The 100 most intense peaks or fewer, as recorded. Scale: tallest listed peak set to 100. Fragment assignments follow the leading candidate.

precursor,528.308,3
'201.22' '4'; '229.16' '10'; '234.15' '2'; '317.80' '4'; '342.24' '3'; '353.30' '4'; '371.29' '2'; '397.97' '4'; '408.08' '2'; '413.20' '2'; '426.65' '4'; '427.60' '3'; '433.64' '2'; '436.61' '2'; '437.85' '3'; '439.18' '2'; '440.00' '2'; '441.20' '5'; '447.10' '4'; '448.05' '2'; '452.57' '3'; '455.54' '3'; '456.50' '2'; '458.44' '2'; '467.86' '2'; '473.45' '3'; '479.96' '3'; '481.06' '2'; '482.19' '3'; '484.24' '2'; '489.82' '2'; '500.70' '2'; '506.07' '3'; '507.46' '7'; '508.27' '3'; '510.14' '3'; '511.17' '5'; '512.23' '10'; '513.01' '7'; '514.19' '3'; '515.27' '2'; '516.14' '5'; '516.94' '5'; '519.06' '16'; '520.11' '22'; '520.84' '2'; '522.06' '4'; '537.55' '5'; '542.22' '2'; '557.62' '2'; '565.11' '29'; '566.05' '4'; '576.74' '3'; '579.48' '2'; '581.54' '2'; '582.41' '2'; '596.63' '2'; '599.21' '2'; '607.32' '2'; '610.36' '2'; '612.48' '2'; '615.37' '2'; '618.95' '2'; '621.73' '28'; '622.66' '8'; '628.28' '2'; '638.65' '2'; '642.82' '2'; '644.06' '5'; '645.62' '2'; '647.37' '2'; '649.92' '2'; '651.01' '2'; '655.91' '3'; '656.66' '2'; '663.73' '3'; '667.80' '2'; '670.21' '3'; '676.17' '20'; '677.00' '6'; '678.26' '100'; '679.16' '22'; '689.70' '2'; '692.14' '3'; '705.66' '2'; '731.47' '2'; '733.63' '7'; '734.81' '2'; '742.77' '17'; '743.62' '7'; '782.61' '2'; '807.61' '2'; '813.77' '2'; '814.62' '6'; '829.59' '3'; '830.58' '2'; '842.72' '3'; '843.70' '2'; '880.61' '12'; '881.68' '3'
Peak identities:
814.62: y7
565.11: y11(2+)
621.73: y12(2+) +L
678.26: y13(2+) +I
742.77: y14(2+) +E
229.16: b2 +VE
342.24: b3 +I
512.23: b5 +LG
Interpretation: VEILGLGSAPELEKK (0.98)
Intensity explained: 37%
Residues the ladder does not order: L6-S8, A9-K15

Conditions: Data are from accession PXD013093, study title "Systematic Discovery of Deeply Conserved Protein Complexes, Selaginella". Species sampled: Selaginella moellendorffii. Peptides were produced with trypsin as the protease. Acquisition was done on Orbitrap Fusion Lumos. Expect fragment mass errors of up to 0.5 m/z.